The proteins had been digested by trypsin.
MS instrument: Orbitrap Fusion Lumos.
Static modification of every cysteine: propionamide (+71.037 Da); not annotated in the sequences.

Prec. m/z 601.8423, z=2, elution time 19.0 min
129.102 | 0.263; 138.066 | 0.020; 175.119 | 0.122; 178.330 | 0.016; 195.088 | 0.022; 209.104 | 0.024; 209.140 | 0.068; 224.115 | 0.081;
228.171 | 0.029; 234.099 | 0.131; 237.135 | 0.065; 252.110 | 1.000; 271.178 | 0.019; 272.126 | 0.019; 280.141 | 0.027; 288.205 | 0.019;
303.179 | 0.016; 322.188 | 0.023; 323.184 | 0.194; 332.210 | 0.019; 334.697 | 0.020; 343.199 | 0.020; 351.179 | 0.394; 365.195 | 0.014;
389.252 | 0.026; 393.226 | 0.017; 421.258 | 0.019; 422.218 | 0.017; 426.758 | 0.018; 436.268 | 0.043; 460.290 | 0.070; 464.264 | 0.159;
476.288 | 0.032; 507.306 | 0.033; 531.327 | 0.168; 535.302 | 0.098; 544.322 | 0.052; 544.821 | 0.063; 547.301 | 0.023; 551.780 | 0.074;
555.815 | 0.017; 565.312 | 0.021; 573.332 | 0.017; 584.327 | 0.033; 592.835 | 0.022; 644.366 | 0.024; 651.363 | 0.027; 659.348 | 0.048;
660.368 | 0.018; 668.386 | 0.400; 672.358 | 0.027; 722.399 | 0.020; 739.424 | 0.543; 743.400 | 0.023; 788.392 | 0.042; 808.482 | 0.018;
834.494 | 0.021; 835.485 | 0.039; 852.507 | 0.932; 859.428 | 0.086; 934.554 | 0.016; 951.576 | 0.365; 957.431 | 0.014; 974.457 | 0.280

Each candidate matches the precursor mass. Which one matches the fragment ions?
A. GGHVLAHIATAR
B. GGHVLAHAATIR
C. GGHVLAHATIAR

Candidate B, GGHVLAHAATIR.

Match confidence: 99%
Peaks accounted for: 175.12 = y1; 195.09 = internal GH; 209.10 = internal AH; 209.14 = internal HV-CO; 224.12 = a3; 234.10 = b3-H2O; 237.14 = internal HV; 252.11 = b3; 271.18 = y2-NH3; 280.14 = internal AHA; 288.21 = y2; 322.19 = internal LAH; 323.18 = a4; 334.70 = y6++; 351.18 = b4; 389.25 = y3; 393.23 = internal LAHA; 421.26 = internal HVLA; 426.76 = y8++; 436.27 = a5; 460.29 = y4; 464.26 = b5; 476.29 = y9++; 507.31 = a6; 531.33 = y5; 535.30 = b6; 544.82 = y10++; 573.33 = y11++; 592.84 = precursor-H2O++; 644.37 = a7; 651.36 = y6-NH3; 668.39 = y6; 672.36 = b7; 722.40 = y7-NH3; 739.42 = y7; 743.40 = b8; 834.49 = y8-H2O; 835.49 = y8-NH3; 852.51 = y8; 934.55 = y9-NH3; 951.58 = y9